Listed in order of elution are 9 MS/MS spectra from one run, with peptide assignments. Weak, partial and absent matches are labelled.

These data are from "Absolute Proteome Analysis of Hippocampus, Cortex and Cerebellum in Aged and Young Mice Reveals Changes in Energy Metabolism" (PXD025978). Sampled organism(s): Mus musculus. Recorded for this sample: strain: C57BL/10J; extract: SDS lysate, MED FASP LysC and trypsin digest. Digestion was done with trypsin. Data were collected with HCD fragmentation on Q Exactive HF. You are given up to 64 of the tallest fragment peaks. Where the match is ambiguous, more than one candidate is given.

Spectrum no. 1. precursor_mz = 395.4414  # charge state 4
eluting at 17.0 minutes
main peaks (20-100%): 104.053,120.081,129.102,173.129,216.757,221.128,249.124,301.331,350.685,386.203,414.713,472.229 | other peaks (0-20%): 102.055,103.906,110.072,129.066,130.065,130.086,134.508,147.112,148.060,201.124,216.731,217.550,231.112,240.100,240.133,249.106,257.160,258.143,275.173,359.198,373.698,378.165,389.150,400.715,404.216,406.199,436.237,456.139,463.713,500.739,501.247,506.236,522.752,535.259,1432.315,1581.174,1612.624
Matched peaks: y1 +K (147.112), y2 +Q (275.173), y3 +E (404.216), y4 +M (535.259), b5 2+ (350.685), b6 2+ +Q (414.713), b7 2+ +D (472.229), b8 2+ +T (522.752), y1-H2O (129.102), y1-NH3 (130.086), y2-H2O (257.160), y2-NH3 (258.143), y3-H2O (386.203), b6-NH3 2+ (406.199), b7-NH3 2+ (463.713), internal-MEQ (389.150), immonium E (102.055), immonium M (104.053)
Peptide: RSRWNQDTMEQK
Probability correct: 0.99
Calculated monoisotopic mass: 1577.7369 Da; Share of listed intensity explained: 41%; Order not fixed by the main ion series: R1-N5

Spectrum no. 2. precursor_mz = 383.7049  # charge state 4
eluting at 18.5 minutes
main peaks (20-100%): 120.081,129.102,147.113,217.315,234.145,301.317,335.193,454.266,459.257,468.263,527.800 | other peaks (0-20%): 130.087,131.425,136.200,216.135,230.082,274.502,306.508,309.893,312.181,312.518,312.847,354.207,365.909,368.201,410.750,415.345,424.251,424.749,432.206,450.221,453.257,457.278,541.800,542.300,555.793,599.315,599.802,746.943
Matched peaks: y1 +K (147.113), y2 +S (234.145), y3 +T (335.193), y4 +D (450.221), b6 2+ (368.201), b7 2+ +L (424.749), b8 2+ +S (468.263), b9 2+ +F (541.800), b10 2+ +D (599.315), y1-H2O (129.102), y1-NH3 (130.087), y2-H2O (216.135), y4-H2O (432.206), b8-H2O 2+ (459.257), immonium F (120.081), b9 2+ isotope (542.300)
Peptide: SPHRRTLSFDTSK
Probability correct: 0.99
Calculated monoisotopic mass: 1530.7903 Da; Share of listed intensity explained: 57%; Order not fixed by the main ion series: S1-T6

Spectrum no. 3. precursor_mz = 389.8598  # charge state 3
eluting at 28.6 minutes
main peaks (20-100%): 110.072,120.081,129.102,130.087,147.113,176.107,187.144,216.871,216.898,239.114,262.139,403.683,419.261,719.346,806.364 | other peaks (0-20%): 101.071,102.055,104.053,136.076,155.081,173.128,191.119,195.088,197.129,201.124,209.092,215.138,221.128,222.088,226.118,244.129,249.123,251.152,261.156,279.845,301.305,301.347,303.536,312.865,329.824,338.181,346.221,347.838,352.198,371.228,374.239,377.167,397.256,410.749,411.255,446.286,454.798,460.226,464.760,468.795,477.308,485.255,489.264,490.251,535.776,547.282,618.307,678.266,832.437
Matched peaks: y1 +K (147.113), y2 +D (262.139), y4 +ER (547.282), y7 +SGD (806.364), y7 2+ (403.683), y8 2+ +I (460.226), b2 +FT (249.123), y1-H2O (129.102), y1-NH3 (130.087), y2-H2O (244.129), a2 (221.128), immonium E (102.055), immonium F (120.081)
Peptide: FTISGDERDK
Probability correct: 0.99
Calculated monoisotopic mass: 1166.5568 Da; Share of listed intensity explained: 36%; Order not fixed by the main ion series: F1-T2, S4-D6, E7-R8

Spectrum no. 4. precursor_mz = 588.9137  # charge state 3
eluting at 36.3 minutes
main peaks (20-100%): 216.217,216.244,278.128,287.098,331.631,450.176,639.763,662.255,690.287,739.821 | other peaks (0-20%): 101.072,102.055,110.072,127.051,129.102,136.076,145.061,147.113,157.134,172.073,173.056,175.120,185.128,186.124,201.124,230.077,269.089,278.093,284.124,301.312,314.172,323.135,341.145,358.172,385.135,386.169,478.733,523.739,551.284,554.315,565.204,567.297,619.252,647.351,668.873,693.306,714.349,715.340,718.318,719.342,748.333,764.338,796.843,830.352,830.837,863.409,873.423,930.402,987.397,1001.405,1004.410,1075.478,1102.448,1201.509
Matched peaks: y1 +R (175.120), y2 +C (278.128), y4 +GD (450.176), y5 +D (565.204), y6 +P (662.255), y6 2+ (331.631), y9 2+ +REV (523.739), y11 2+ +CE (639.763), y12 2+ +T (690.287), y13 2+ +V (739.821), y14 2+ +N (796.843), b2 +DG (173.056), b3 +N (287.098), b4 +V (386.169), b9 (1004.410), b3-H2O (269.089), a2 (145.061), a4 (358.172), internal-GN (172.073), internal-VT (201.124), internal-PDGD (385.135), immonium E (102.055)
Peptide: DGNVTCEREVPDGDCR
Probability correct: 0.99
Calculated monoisotopic mass: 1763.7203 Da; Share of listed intensity explained: 61%; Order not fixed by the main ion series: D1-G2, C6-E7, R8-E9, G13-D14

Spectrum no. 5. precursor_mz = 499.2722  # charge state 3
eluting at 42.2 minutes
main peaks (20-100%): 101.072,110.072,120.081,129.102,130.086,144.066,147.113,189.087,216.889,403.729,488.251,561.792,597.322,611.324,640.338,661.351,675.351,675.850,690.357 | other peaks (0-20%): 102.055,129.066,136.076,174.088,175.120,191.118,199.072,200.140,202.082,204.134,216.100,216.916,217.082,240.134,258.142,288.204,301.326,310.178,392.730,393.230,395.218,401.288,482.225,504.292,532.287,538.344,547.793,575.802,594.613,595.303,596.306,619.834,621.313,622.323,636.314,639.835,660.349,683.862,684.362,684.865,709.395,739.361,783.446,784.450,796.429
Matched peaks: y1 +K (147.113), y6 2+ (403.729), b6 (690.357), b8 2+ +ER (488.251), b9 2+ +F (561.792), b10 2+ +V (611.324), b11 2+ +Q (675.351), y1-H2O (129.102), y1-NH3 (130.086), y2-NH3 (258.142), y6-NH3 2+ (395.218), a2 (191.118), internal-FRVT (504.292), internal-ERFV (532.287), immonium Q (101.072), immonium E (102.055), immonium F (120.081), b11 2+ isotope (675.850)
Peptide: AFRVTDERFVQK
Probability correct: 0.90
Calculated monoisotopic mass: 1494.7943 Da; Share of listed intensity explained: 48%; Order not fixed by the main ion series: A1-D6, E7-R8
Probable co-eluting peptide: AGSRYEDSNNLGTSHLLR/4 at m/z 498.25, with b2 (129.066), y1 (175.120), b3 (216.100), y2 (288.204), y3 (401.288), y4 (538.344), y7 (783.446)

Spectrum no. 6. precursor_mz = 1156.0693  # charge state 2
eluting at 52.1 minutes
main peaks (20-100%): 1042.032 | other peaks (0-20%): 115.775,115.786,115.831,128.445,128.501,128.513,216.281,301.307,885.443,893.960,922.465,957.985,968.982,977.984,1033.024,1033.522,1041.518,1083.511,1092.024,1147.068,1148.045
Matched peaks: y16 2+ (893.960), y17 2+ +G (922.465), y18 2+ +A (957.985), y20 2+ +PA (1042.032), y16-NH3 2+ (885.443), y20-H2O 2+ (1033.024), y20-NH3 2+ (1033.522), parent-H2O 2+ (1147.068)
Peptide: (+42.01)-ADPAAGPPPSEGEESTVRFARK
Probability correct: 0.60
Lower-ranked matches: anything else (confidence 0.40)

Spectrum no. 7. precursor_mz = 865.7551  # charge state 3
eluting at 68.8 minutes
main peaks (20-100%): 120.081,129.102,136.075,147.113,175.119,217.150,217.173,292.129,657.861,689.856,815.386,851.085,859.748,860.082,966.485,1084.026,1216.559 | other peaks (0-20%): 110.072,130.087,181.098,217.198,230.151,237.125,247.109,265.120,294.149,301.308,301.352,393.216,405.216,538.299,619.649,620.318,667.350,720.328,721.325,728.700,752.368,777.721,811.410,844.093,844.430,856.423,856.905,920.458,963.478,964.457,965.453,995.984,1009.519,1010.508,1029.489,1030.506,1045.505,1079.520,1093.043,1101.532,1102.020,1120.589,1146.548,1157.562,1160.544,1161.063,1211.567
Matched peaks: y1 +R (175.119), y4 +VYT (538.299), y5 +E (667.350), y8 +VAE (966.485), y18 3+ (728.700), y19 3+ +F (777.721), b2 +YT (265.120), b13 2+ (815.386), b17 2+ (1029.489), b19 2+ +VY (1160.544), y15-NH3 2+ (920.458), y18-NH3 2+ (1084.026), y19-NH3 2+ (1157.562), b2-H2O (247.109), b6-H2O (721.325), b14-NH3 2+ (856.423), a2 (237.125), parent-H2O 3+ (859.748), parent-NH3 3+ (860.082), immonium F (120.081), immonium Y (136.075)
Peptide: YTFPTEQRFRSTDVAEEVYTR
Probability correct: 0.90
Calculated monoisotopic mass: 2594.2401 Da; Share of listed intensity explained: 45%; Order not fixed by the main ion series: Y1-T2, P4-D13, V14-E16, V18-Y19

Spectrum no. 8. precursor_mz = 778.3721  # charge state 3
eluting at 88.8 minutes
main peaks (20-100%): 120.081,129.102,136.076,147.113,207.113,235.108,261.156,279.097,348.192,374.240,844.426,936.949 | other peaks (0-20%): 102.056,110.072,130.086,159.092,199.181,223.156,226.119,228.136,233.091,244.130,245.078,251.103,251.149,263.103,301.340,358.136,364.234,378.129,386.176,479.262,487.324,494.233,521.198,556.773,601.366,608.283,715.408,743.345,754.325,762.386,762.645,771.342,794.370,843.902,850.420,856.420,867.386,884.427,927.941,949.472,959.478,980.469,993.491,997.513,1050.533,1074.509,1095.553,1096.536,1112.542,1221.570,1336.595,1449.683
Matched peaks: y1 +K (147.113), y2 +N (261.156), y3 +I (374.240), y4 +I (487.324), y5 +N (601.366), y6 +N (715.408), y8 +DE (959.478), y9 +D (1074.509), y10 +F (1221.570), y11 +D (1336.595), y12 +I (1449.683), y14 2+ +HI (850.420), b2 +YD (279.097), b4 +NQ (521.198), b6 +IH (771.342), b6 2+ (386.176), b7 +I (884.427), b8 +I (997.513), b9 +D (1112.542), b9 2+ (556.773), y1-H2O (129.102), y1-NH3 (130.086), y2-NH3 (244.130), a2 (251.103), a6 (743.345), internal-IH-CO (223.156), internal-NI (228.136), internal-DF-CO (235.108), internal-DE (245.078), internal-IH (251.149), internal-DF (263.103), internal-DNQ (358.136), internal-IHI (364.234), internal-DFD (378.129), internal-HIID (479.262), immonium E (102.056), immonium H (110.072), immonium F (120.081), immonium Y (136.076)
Peptide: YDNQIHIIDFDDENNIINK
Probability correct: 0.99
Calculated monoisotopic mass: 2332.0972 Da; Share of listed intensity explained: 70%; Order not fixed by the main ion series: Y1-D2, N3-Q4, D12-E13

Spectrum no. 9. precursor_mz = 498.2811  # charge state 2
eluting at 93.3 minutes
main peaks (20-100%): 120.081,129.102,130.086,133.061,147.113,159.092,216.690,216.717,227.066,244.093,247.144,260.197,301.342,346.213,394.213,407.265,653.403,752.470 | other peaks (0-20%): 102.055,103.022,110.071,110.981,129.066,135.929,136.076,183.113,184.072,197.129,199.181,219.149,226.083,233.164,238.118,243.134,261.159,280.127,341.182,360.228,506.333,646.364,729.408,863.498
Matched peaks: y1 +K (147.113), y2 +L (260.197), y3 +F (407.265), y4 +V (506.333), y5 +F (653.403), y6 +V (752.470), b2 +DQ (244.093), y1-H2O (129.102), y1-NH3 (130.086), y7-NH3 (863.498), b2-H2O (226.083), b2-NH3 (227.066), internal-VF-CO (219.149), internal-FL-CO (233.164), internal-VF (247.144), internal-FL (261.159), internal-VFV (346.213), internal-VFL (360.228), internal-FVF (394.213), immonium F (120.081)
Peptide: DQVFVFLK
Probability correct: 0.99
Calculated monoisotopic mass: 994.5488 Da; Share of listed intensity explained: 58%; Order not fixed by the main ion series: D1-Q2